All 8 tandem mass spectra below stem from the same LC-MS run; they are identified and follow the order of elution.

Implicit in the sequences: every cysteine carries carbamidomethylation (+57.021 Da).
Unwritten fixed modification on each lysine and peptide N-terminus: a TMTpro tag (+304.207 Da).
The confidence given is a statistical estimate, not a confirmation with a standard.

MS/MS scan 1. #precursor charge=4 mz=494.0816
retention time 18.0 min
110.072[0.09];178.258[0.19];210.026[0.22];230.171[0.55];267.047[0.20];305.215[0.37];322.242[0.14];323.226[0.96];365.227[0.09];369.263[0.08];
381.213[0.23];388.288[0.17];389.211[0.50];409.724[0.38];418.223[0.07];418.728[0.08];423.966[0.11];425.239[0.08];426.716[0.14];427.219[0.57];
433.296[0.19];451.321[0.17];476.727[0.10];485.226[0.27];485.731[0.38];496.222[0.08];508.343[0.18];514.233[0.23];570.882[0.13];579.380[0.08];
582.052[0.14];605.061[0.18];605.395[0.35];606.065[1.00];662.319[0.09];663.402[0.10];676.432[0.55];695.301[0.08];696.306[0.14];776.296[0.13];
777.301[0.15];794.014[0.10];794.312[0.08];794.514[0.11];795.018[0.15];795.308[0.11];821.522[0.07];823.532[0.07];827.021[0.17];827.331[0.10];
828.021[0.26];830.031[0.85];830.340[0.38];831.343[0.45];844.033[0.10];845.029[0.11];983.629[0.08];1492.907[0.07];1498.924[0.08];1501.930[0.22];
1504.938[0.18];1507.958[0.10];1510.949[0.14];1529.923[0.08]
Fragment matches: {"451.321": "y1 +K", "508.343": "y2 +G", "579.380": "y3 +A", "676.432": "y4 +P", "369.263": "b1²⁺ +K", "433.296": "b2²⁺ +Q", "305.215": "whole tag"}
Top candidate: KQKPAGK (90%)
Calculated monoisotopic mass: 1972.2940 Da
From protein: Large ribosomal subunit protein uL4 (Rpl4, Q9D8E6)
Location: 392-398

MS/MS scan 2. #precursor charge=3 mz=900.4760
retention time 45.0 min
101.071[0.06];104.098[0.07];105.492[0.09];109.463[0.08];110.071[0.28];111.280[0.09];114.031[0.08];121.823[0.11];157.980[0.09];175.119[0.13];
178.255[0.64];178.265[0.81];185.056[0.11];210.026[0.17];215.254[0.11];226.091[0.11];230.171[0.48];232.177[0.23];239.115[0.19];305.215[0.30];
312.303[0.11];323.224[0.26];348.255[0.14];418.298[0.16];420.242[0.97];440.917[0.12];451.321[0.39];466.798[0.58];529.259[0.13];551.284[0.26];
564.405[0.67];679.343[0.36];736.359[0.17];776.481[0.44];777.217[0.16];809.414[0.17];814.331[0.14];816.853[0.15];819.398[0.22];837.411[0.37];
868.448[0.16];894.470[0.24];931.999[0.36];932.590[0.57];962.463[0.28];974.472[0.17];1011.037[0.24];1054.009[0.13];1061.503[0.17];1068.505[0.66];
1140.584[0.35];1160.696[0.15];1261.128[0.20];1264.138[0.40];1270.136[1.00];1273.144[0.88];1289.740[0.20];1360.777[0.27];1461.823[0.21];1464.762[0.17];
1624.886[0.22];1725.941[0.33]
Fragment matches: {"451.321": "y1 +K", "564.405": "y2 +I", "776.481": "y4 +PD", "932.590": "y5 +R", "466.798": "y5²⁺", "1160.696": "y7 +LD", "1289.740": "y8 +E", "1360.777": "y9 +A", "1461.823": "y10 +T", "1624.886": "y11 +Y", "1725.941": "y12 +T", "931.999": "y13²⁺ +H", "1011.037": "y15²⁺ +GT", "1140.584": "y17²⁺ +MQ", "420.242": "b1 +D", "551.284": "b2 +M", "679.343": "b3 +Q", "736.359": "b4 +G", "837.411": "b5 +T", "974.472": "b6 +H", "962.463": "b14²⁺", "1068.505": "b16²⁺ +PD", "819.398": "b5-H2O", "529.259": "b7-H2O²⁺", "809.414": "a5", "894.470": "precursor-H2O³⁺", "239.115": "TH internal", "101.071": "imm Q", "110.071": "imm H", "305.215": "whole tag"}
Top candidate: DMQGTHTYTAELDRPDIK (99%)
Calculated monoisotopic mass: 2698.3882 Da
From protein: Nebulette (Nebl, Q0II04)
Location: 166-183

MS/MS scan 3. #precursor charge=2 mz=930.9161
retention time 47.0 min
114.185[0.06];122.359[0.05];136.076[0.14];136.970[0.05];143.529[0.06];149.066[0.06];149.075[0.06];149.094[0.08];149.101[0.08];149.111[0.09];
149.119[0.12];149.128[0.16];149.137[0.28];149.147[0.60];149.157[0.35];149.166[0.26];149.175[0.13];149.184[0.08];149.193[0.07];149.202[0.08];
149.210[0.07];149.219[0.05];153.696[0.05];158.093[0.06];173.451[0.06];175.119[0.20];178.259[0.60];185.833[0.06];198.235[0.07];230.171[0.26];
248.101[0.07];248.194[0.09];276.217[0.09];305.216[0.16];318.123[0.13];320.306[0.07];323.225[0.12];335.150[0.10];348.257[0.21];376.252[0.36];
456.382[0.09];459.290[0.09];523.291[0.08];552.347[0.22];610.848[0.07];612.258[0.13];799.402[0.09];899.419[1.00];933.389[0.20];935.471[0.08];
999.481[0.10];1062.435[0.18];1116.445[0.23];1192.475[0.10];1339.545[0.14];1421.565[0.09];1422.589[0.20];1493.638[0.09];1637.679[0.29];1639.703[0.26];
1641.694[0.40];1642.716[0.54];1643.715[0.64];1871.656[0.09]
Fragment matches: {"175.119": "y1 +R", "335.150": "y2 +C", "612.258": "y4 +NY", "933.389": "y7 +AYS", "1062.435": "y8 +E", "376.252": "b1 +A", "523.291": "b2 +M(+15.99)", "799.402": "b4 +FE", "999.481": "b6 +EA", "158.093": "y1-NH3", "318.123": "y2-NH3", "459.290": "b2-CH4SO", "348.257": "a1", "136.076": "imm Y", "305.216": "whole tag"}
Top candidate: AM(+15.99)FEEAYSNYCR (99%)
Calculated monoisotopic mass: 1859.8143 Da
From protein: Atypical kinase COQ8A, mitochondrial (Coq8a, Q60936)
Location: 628-639

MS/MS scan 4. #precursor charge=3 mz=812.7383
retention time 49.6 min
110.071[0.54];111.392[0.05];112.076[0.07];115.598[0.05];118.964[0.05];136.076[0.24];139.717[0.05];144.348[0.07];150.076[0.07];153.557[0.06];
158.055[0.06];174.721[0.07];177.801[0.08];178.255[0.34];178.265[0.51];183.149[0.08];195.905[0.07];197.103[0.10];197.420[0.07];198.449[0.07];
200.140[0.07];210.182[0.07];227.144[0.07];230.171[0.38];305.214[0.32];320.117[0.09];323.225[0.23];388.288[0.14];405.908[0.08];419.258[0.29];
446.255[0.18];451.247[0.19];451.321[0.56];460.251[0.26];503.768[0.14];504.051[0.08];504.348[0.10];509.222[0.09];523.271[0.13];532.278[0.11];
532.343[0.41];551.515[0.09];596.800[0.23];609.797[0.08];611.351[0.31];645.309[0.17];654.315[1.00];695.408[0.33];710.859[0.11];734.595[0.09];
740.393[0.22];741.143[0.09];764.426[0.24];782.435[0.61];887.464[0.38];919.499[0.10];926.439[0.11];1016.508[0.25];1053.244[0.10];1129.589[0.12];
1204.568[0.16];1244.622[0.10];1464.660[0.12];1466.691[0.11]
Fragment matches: {"451.321": "y1 +K", "611.351": "y2 +C", "740.393": "y3 +E", "887.464": "y4 +F", "1016.508": "y5 +E", "1129.589": "y6 +I", "1244.622": "y7 +D", "419.258": "b1 +N", "532.343": "b2 +I", "695.408": "b3 +Y", "782.435": "b4 +S", "919.499": "b5 +H", "460.251": "b5²⁺", "503.768": "b6²⁺ +S", "532.278": "b7²⁺ +G", "596.800": "b8²⁺ +E", "654.315": "b9²⁺ +D", "710.859": "b10²⁺ +I", "764.426": "b4-H2O", "451.247": "b5-H2O²⁺", "523.271": "b7-H2O²⁺", "645.309": "b9-H2O²⁺", "504.348": "a2", "110.071": "imm H", "136.076": "imm Y", "305.214": "whole tag"}
Top candidate: NIYSHSGEDIEFECK (99%)
Calculated monoisotopic mass: 2435.1924 Da
From protein: Complement factor H-related protein C (Cfhr4, Q0KHD3)
Location: 838-852

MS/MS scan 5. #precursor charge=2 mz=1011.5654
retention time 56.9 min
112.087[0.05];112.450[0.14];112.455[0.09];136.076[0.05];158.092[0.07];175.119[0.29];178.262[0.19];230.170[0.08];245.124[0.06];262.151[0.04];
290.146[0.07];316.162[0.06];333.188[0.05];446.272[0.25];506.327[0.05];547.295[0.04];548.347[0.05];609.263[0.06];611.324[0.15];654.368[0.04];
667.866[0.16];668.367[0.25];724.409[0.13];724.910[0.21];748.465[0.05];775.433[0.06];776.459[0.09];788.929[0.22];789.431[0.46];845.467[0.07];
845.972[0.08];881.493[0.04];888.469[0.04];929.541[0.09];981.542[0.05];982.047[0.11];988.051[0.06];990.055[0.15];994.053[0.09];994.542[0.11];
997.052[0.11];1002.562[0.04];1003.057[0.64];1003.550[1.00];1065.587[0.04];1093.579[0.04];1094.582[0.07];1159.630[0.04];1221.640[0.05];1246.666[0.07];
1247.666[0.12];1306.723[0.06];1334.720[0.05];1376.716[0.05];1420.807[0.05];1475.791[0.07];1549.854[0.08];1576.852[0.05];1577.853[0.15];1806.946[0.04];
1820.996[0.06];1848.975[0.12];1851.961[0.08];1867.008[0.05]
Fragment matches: {"175.119": "y1 +R", "262.151": "y2 +S", "333.188": "y3 +A", "446.272": "y4 +I", "929.541": "y8", "1159.630": "y10 +TE", "1246.666": "y11 +S", "548.347": "b2 +SR", "776.459": "b4 +VE", "1093.579": "b7 +STE", "547.295": "b7²⁺", "1221.640": "b8 +Q", "611.324": "b8²⁺", "1334.720": "b9 +L", "667.866": "b9²⁺", "724.409": "b10²⁺ +I", "1576.852": "b11 +E", "788.929": "b11²⁺", "845.467": "b12²⁺ +I", "158.092": "y1-NH3", "245.124": "y2-NH3", "316.162": "y3-NH3", "748.465": "a4", "1065.587": "a7", "1306.723": "a9", "1002.562": "precursor-H2O²⁺", "1003.057": "precursor-NH3²⁺", "112.087": "imm R-NH3", "668.367": "b9²⁺ M+1", "724.910": "b10²⁺ M+1", "845.972": "b12²⁺ M+1", "1003.550": "precursor-NH3²⁺ M+1"}
Top candidate: SRVESTEQLIEIASR (99%)
Calculated monoisotopic mass: 2021.1078 Da
From protein: Laminin subunit gamma-1 (Lamc1, P02468)
Location: 1134-1148

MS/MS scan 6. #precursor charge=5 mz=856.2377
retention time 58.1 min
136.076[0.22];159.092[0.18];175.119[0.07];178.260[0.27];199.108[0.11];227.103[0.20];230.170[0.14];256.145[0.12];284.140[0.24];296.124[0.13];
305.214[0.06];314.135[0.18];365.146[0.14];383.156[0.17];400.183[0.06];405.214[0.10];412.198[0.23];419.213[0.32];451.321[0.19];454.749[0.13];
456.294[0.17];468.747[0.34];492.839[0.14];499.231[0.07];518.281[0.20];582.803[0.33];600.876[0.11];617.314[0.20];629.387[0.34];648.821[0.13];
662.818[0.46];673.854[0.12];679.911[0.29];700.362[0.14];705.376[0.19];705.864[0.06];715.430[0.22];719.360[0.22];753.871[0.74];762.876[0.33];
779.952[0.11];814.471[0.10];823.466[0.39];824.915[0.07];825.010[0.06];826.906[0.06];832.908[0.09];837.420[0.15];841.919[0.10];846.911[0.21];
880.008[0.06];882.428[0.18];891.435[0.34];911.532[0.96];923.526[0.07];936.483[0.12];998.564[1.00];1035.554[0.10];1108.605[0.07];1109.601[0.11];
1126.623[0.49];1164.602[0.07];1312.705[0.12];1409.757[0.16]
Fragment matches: {"451.321": "y1 +K", "492.839": "y3²⁺ +TK", "600.876": "y5²⁺ +SE", "629.387": "y6²⁺ +G", "679.911": "y7²⁺ +T", "715.430": "y8²⁺ +A", "779.952": "y9²⁺ +E", "823.466": "y10²⁺ +S", "880.008": "y11²⁺ +I", "923.526": "y12²⁺ +S", "700.362": "b3 +EHE", "837.420": "b4 +H", "419.213": "b4²⁺", "936.483": "b5 +V", "468.747": "b5²⁺", "1035.554": "b6 +V", "518.281": "b6²⁺", "1164.602": "b7 +E", "582.803": "b7²⁺", "662.818": "b8²⁺ +C", "719.360": "b9²⁺ +I", "762.876": "b10²⁺ +S", "891.435": "b12²⁺ +WA", "753.871": "b10-H2O²⁺", "846.911": "b11-H2O²⁺", "882.428": "b12-H2O²⁺", "199.108": "PE-CO internal", "227.103": "PE internal", "296.124": "PES-H2O internal", "314.135": "PES internal", "136.076": "imm Y", "159.092": "imm W", "305.214": "whole tag"}
Top candidate: EHEHVVECISWAPESSYSSISEATGSETKK (99%)
Calculated monoisotopic mass: 4276.1416 Da
From protein: Platelet-activating factor acetylhydrolase IB subunit beta (Pafah1b1, P63005)
Location: 274-303

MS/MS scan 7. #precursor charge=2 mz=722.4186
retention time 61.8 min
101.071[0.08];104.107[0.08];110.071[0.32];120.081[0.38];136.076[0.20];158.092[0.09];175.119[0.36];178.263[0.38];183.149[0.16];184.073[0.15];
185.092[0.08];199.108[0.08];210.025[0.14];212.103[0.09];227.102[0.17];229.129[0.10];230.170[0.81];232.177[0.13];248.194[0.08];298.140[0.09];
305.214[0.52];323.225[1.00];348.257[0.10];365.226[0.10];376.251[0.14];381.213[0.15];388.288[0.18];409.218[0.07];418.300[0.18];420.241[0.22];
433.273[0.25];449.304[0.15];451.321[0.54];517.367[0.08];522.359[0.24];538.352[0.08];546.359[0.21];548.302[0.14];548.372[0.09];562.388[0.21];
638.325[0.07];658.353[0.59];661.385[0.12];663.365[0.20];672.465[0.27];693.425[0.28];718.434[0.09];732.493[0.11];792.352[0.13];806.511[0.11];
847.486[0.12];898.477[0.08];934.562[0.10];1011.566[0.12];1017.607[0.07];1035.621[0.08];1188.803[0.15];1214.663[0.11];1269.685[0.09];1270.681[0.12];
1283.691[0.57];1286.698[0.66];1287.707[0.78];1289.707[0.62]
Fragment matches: {"175.119": "y1 +R", "409.218": "y3 +YA", "638.325": "y5 +QT", "898.477": "y7 +FL", "1011.566": "y8 +L", "433.273": "b1 +Q", "546.359": "b2 +L", "693.425": "b3 +F", "806.511": "b4 +L", "934.562": "b5 +Q", "1035.621": "b6 +T", "158.092": "y1-NH3", "229.129": "y2-NH3", "1017.607": "b6-H2O", "101.071": "imm Q", "120.081": "imm F", "136.076": "imm Y", "305.214": "whole tag"}
Top candidate: QLFLQTYAR (99%)
Calculated monoisotopic mass: 1442.8206 Da
From protein: Coatomer subunit alpha (Copa, Q8CIE6)
Location: 957-965

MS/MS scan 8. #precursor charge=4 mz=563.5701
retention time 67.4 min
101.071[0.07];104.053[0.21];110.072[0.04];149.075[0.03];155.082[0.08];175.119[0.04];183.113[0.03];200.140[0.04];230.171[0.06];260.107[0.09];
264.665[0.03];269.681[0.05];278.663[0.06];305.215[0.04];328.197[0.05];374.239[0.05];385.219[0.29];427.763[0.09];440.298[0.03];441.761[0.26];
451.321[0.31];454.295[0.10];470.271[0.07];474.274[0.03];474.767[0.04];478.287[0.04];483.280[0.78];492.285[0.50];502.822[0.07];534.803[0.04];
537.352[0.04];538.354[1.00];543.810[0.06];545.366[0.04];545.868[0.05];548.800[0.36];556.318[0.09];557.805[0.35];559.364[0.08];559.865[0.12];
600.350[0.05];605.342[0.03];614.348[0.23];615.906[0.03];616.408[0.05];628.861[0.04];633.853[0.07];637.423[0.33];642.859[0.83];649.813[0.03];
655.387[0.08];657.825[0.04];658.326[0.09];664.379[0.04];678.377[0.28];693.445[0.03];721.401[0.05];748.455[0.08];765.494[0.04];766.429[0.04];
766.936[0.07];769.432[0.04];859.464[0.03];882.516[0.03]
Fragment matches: {"451.321": "y1 +K", "538.354": "y2 +S", "269.681": "y2²⁺", "637.423": "y3 +V", "556.318": "b3 +GGH", "278.663": "b3²⁺", "655.387": "b4 +V", "328.197": "b4²⁺", "769.432": "b5 +N", "385.219": "b5²⁺", "882.516": "b6 +L", "441.761": "b6²⁺", "492.285": "b7²⁺ +T", "557.805": "b8²⁺ +M", "614.348": "b9²⁺ +L", "642.859": "b10²⁺ +G", "678.377": "b11²⁺ +A", "748.455": "y4-NH3", "374.239": "y4-H2O²⁺", "483.280": "b7-H2O²⁺", "548.800": "b8-H2O²⁺", "605.342": "b9-H2O²⁺", "633.853": "b10-H2O²⁺", "260.107": "MQ internal", "101.071": "imm Q", "104.053": "imm M", "110.072": "imm H", "305.215": "whole tag"}
Top candidate: GGHVNLTMLGAMQVSK (99%)
Calculated monoisotopic mass: 2250.2474 Da
From protein: Succinyl-CoA:3-ketoacid coenzyme A transferase 1, mitochondrial (Oxct1, Q9D0K2)
Location: 391-406

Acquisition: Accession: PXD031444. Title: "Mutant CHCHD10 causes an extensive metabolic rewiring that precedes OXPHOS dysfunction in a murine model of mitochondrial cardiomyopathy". The sample was obtained from Mus musculus. The sample: material: heart. Enzyme used for proteolysis: trypsin. Acquisition details: instrument Orbitrap Fusion Lumos, fragmentation HCD.